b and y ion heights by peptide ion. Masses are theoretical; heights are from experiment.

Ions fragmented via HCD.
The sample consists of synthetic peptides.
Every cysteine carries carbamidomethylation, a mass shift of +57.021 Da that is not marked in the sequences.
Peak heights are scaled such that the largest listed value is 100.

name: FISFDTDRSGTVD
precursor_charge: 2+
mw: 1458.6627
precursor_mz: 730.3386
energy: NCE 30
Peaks
134.045 2.0 (y1)
233.113 9.0 (y2)
261.160 42.0 (b2)
348.192 15.0 (b3)
634.315 9.0 (y6)
749.342 6.0 (y7)
850.390 20.0 (y8)
965.417 28.0 (y9)
982.463 3.0 (b8)
1112.485 20.0 (y10)
1126.516 2.0 (b10)
1199.517 100.0 (y11)
1227.564 6.0 (b11)
1312.602 2.0 (y12)

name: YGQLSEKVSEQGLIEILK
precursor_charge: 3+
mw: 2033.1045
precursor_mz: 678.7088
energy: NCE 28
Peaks
147.113 13.3 (y1)
221.092 16.9 (b2)
260.197 9.6 (y2)
349.151 63.9 (b3)
373.281 8.4 (y3)
457.289 3.6 (y8++)
462.235 16.9 (b4)
502.324 15.7 (y4)
549.267 2.4 (b5)
561.277 2.4 (b10++)
615.408 25.3 (y5)
625.307 3.6 (b11++)
653.817 2.4 (b12++)
728.492 12.0 (y6)
743.430 12.0 (y13++)
785.513 50.6 (y7)
786.946 100.0 (y14++)
806.404 6.0 (b7)
831.423 12.0 (b15++)
843.488 85.5 (y15++)
905.473 13.3 (b8)
907.517 13.3 (y16++)
913.572 18.1 (y8)
936.028 45.8 (y17++)
992.505 4.8 (b9)
1042.614 9.6 (y9)
1121.547 8.4 (b10)
1129.646 22.9 (y10)
1228.715 10.8 (y11)

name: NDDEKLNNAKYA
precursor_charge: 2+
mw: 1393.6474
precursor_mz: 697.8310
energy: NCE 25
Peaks
230.077 20.0 (b2)
253.118 43.0 (y2)
345.104 12.0 (b3)
381.213 21.0 (y3)
452.250 6.0 (y4)
461.261 1.0 (y8++)
472.209 5.0 (b8++)
474.147 15.0 (b4)
507.728 5.0 (b9++)
525.783 8.0 (y9++)
566.293 5.0 (y5)
571.775 23.0 (b10++)
583.296 18.0 (y10++)
602.242 4.0 (b5)
640.810 10.0 (y11++)
653.307 100.0 (b11++)
680.336 18.0 (y6)
715.326 14.0 (b6)
793.420 10.0 (y7)
829.369 7.0 (b7)
921.515 9.0 (y8)
943.412 9.0 (b8)
1014.449 44.0 (b9)
1050.558 7.0 (y9)
1142.544 24.0 (b10)
1165.585 5.0 (y10)

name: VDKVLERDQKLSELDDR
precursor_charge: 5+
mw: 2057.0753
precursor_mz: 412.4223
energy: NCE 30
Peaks
175.119 45.0 (y1)
203.090 2.0 (y3++)
215.103 5.0 (b2)
259.632 3.0 (y4++)
290.146 92.0 (y2)
343.198 12.0 (b3)
405.173 100.0 (y3)
442.266 10.0 (b4)
458.904 1.0 (y11+++)
471.268 4.0 (b12+++)
478.264 4.0 (b8++)
501.918 4.0 (y12+++)
518.257 24.0 (y4)
539.613 14.0 (y13+++)
542.293 7.0 (b9++)
551.977 2.0 (b14+++)
552.288 3.0 (y9++)
572.636 21.0 (y14+++)
606.341 4.0 (b10++)
615.334 2.0 (y15+++)
647.299 8.0 (y5)
662.883 3.0 (b11++)
687.852 1.0 (y11++)
706.399 2.0 (b12++)
734.332 17.0 (y6)
752.374 2.0 (y12++)
808.916 2.0 (y13++)
847.416 4.0 (y7)

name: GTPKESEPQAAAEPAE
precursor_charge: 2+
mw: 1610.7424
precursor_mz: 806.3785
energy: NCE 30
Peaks
148.060 5.0 (y1)
219.098 11.0 (y2)
316.150 100.0 (y3)
445.193 8.0 (y4)
477.730 3.0 (b9++)
513.249 11.0 (b10++)
548.767 7.0 (b11++)
584.286 4.0 (b12++)
727.344 4.0 (y14++)
729.341 9.0 (b7)
883.416 6.0 (y9)
1025.490 4.0 (b10)
1096.527 5.0 (b11)
1167.564 9.0 (b12)
1296.607 33.0 (b13)

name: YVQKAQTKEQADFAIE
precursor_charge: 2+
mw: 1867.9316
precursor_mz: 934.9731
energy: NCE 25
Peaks
148.060 3.0 (y1)
261.145 18.2 (y2)
263.139 9.1 (b2)
391.198 18.2 (b3)
479.250 9.1 (y4)
519.293 6.1 (b4)
590.330 15.1 (b5)
638.338 6.1 (b11++)
665.314 6.1 (y6)
695.852 21.2 (b12++)
718.388 15.1 (b6)
739.878 6.1 (y13++)
769.386 30.3 (b13++)
803.907 12.1 (y14++)
804.904 100.0 (b14++)
819.436 12.1 (b7)
853.441 9.1 (y15++)
861.446 84.9 (b15++)
947.531 6.1 (b8)
1050.510 6.1 (y9)
1076.573 9.1 (b9)
1151.558 6.1 (y10)
1204.632 6.1 (b10)
1275.669 6.1 (b11)
1279.616 9.1 (y11)
1350.654 12.1 (y12)
1390.696 6.1 (b12)
1608.802 3.0 (b14)